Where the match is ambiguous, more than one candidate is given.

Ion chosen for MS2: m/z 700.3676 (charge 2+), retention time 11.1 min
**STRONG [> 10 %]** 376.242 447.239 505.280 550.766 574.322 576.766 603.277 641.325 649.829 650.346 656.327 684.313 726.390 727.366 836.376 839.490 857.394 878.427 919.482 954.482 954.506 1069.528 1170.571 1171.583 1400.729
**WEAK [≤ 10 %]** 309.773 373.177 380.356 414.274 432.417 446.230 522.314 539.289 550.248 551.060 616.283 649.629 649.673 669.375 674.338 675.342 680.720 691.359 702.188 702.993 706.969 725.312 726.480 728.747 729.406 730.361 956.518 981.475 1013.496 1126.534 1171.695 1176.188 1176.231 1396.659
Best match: TKTDDIGFFTVR
Estimated probability: 99%
Calculated mass: 1398.7143 Da
Mass error: +4.5 ppm
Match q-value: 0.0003
Organism: Plasmodium berghei
Precursor neutral mass: 1398.721 Da
Fragment assignments:
ion	m/z
b4	446.230
y4-NH3	505.280
y11-NH3^2+	641.325
y11^2+	649.829
b6-H2O	656.327
y5	669.375
b6	674.338
precursor-H2O^2+	691.359
y6	726.390
y7	839.490
b8	878.427
y8	954.506
y9	1069.528
b10	1126.534
y10	1170.571
y10 isotope	1171.583

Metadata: The proteins had been digested by trypsin.